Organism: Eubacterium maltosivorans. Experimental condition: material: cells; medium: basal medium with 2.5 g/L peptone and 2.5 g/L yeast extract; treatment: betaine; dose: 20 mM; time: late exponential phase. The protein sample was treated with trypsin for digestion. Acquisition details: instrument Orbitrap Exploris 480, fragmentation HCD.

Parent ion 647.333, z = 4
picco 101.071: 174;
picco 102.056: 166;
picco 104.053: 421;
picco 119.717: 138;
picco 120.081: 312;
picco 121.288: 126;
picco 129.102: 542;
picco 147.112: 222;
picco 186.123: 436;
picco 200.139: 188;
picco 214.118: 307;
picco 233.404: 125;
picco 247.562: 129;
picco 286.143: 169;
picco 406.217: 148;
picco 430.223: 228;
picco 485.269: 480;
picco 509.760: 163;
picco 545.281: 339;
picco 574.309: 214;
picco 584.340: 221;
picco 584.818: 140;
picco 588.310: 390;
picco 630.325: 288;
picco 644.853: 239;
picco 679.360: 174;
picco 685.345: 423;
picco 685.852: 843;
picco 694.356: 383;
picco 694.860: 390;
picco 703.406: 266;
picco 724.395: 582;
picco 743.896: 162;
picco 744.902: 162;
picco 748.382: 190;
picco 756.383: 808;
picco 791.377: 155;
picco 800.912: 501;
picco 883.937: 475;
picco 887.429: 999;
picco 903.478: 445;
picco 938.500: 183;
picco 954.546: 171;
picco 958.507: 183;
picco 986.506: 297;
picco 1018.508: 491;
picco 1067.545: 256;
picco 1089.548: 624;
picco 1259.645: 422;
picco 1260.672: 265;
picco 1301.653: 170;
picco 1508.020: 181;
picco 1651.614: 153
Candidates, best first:
* AKADVVGDMVNVQGLADAEDEAKLK: 99%
Modified residues: none
Calculated monoisotopic mass: 2585.3007 Da
Cleavages seen: 14 of 24
Organism: Eubacterium maltosivorans
Neutral mass: 2585.303 Da
Residues whose order the peaks leave open: A1-K2, A3-V5, G7-D8, G14-L15, A18-E19, D20-L24
Fragment matches:
y1: 147.112
y6: 703.406
y8: 903.478
y9: 1018.508
y9^2+: 509.760
y10: 1089.548
y10^2+: 545.281
y12: 1259.645
y12^2+: 630.325
y13^2+: 694.356
y14^2+: 743.896
y15^2+: 800.912
b2: 200.139
b5: 485.269
b6: 584.340
b8: 756.383
b9: 887.429
b10: 986.506
y1-H2O: 129.102
y13-H2O^2+: 685.345
y13-NH3^2+: 685.852
a10: 958.507
int VN-CO: 186.123
int VN: 214.118
imm. Q: 101.071
imm. E: 102.056
imm. M: 104.053
y13^2+ M+1: 694.860